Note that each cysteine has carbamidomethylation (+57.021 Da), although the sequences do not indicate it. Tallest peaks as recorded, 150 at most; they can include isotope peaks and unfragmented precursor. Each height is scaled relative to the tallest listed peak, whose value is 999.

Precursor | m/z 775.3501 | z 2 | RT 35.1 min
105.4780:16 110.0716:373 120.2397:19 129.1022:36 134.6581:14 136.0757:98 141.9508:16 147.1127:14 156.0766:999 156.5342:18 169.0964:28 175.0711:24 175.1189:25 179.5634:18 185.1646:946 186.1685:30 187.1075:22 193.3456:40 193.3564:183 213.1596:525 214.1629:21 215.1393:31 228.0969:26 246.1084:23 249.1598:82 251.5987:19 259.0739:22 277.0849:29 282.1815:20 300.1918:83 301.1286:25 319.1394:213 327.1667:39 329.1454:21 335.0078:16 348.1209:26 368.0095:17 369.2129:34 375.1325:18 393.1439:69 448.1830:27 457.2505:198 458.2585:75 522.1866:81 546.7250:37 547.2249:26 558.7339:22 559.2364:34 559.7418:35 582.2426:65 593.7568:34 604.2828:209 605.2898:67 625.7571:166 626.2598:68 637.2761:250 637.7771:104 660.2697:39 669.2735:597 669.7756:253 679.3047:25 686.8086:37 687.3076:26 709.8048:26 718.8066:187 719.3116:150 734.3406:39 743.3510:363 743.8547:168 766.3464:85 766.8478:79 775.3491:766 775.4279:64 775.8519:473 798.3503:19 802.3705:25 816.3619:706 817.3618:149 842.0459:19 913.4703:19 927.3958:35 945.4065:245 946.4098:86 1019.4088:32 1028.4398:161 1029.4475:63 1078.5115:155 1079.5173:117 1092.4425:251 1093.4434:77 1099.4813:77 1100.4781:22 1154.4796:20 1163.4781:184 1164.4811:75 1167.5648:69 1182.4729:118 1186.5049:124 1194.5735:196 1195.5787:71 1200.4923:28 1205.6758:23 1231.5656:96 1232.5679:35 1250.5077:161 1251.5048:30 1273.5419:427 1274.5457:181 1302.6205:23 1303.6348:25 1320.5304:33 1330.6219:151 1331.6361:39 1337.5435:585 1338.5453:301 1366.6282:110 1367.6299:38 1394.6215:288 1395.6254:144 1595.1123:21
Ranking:
  IVSSAM(ox)EPDREYH | 0.99
Mods: oxidation on M6 | Molecular formula: C65H100N18O24S | Calculated monoisotopic mass: 1548.6879 Da | Mass error: -1.4 ppm | Protein match: Complement factor H (CFH, P08603) | Protein positions: 157-169 | Taxon: Homo sapiens | Stretches of unproven order: P8-D9
Peak labels: 110.07 [H immonium], 136.08 [Y immonium], 156.08 [y1+], 169.10 [int(VS-H2O)], 175.07 [int(SS)], 185.16 [a2+], 186.17 [a2+ iso1], 187.11 [int(VS)], 213.16 [b2+], 214.16 [b2+ iso1], 228.10 [int(SSA-H2O)], 246.11 [int(SSA)], 259.07 [int(M(ox)E-H2O)], 277.08 [int(M(ox)E)], 282.18 [b3-H2O+], 300.19 [b3+], 301.13 [y2-H2O+], 319.14 [y2+], 348.12 [int(AM(ox)E)], 369.21 [b4-H2O+], 393.14 [int(SSAM(ox))], 448.18 [y3+], 546.73 [y8++], 547.22 [y8++ iso1], 582.24 [y9++], 593.76 [y10-CH4SO++], 604.28 [y4+], 605.29 [y4+ iso1], 625.76 [y10++], 626.26 [y10++ iso1], 637.28 [y11-CH4SO++], 637.78 [y11-CH4SO++ iso1], 660.27 [y11-H2O++], 669.27 [y11++], 669.78 [y11++ iso1], 686.81 [y12-CH4SO++], 687.31 [y12-CH4SO++ iso1], 709.80 [y12-H2O++], 718.81 [y12++], 719.31 [y12++ iso1], 734.34 [b7+], 743.35 [precursor-CH4SO++], 743.85 [precursor-CH4SO++ iso1], 766.35 [precursor-H2O++], 766.85 [precursor-H2O++ iso1], 775.35 [precursor++], 775.85 [precursor++ iso1], 798.35 [y6-H2O+], 816.36 [y6+], 817.36 [y6+ iso1], 927.40 [y7-H2O+], 945.41 [y7+], 946.41 [y7+ iso1], 1028.44 [y8-CH4SO+], 1029.45 [y8-CH4SO+ iso1], 1092.44 [y8+], 1093.44 [y8+ iso1], 1099.48 [y9-CH4SO+], 1100.48 [y9-CH4SO+ iso1], 1163.48 [y9+], 1164.48 [y9+ iso1], 1167.56 [b11-CH4SO+], 1186.50 [y10-CH4SO+], 1231.57 [b11+], 1232.57 [b11+ iso1], 1250.51 [y10+], 1251.50 [y10+ iso1], 1273.54 [y11-CH4SO+], 1274.55 [y11-CH4SO+ iso1], 1330.62 [b12-CH4SO+], 1331.64 [b12-CH4SO+ iso1], 1337.54 [y11+], 1338.55 [y11+ iso1], 1366.63 [a12+], 1367.63 [a12+ iso1], 1394.62 [b12+], 1395.63 [b12+ iso1]

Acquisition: Origin (species): Homo sapiens. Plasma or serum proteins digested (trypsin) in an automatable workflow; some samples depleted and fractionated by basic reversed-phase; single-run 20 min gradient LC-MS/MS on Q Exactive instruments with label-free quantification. Conditions of this sample: extract: depleted plasma, basic reversed-phase peptide fraction; fraction: 1. Fragmented by HCD.